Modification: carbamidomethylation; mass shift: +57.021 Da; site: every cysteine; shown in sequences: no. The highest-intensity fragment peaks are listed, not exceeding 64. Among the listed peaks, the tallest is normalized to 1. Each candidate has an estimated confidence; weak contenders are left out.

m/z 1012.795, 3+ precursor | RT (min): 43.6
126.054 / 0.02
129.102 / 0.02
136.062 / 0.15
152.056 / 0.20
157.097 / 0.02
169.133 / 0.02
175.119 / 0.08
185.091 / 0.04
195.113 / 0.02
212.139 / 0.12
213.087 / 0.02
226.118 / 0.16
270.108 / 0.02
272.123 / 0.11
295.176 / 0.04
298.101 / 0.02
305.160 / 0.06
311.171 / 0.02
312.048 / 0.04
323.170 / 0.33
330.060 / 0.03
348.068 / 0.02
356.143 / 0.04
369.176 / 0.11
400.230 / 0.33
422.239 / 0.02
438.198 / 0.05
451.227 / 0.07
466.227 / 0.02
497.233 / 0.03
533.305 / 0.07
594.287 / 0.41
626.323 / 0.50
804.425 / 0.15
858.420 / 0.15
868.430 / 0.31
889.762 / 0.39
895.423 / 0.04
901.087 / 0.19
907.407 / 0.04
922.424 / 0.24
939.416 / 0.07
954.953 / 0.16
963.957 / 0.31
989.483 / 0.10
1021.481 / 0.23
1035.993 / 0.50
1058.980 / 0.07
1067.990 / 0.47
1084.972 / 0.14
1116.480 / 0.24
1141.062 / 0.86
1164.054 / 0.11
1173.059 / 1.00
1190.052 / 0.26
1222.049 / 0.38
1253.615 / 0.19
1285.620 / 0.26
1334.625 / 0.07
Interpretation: VGDPPQPLPEEPM(ox)EVQGAERAS(ph)PEPQR
ID confidence: 90%
Molecular formula: C125H199N36O48PS
Monoisotopic mass: 3035.3696 Da
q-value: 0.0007
What each peak is: y1 +R 175.119; y3 +PQ 400.230; y5 +PE 626.323; y16(2+) 939.416; y21(2+) 1222.049; y24(3+) +PPQ 922.424; b2 +VG 157.097; b3 +D 272.123; b4 +P 369.176; b5 +P 466.227; b6 +Q 594.287; b8 +PL 804.425; y16-CH4SO(2+) 907.407; y17-H3PO4(2+) 954.953; y19-H3PO4(2+) 1067.990; y21-H3PO4(2+) 1173.059; y21-CH4SO(2+) 1190.052; y23-H3PO4(2+) 1285.620; a2 129.102; internal-DP-CO 185.091; internal-PP 195.113; internal-DP 213.087; internal-PQ 226.118; internal-GDP 270.108; internal-PPQ 323.170; internal-PEE 356.143; internal-DPPQ 438.198; internal-PPQPL 533.305

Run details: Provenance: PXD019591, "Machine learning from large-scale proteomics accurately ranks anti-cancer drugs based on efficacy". Sampled organism(s): Homo sapiens. Conditions of this sample: material: cancer cell line. The protease used was trypsin. Spectrometer: Q Exactive Plus.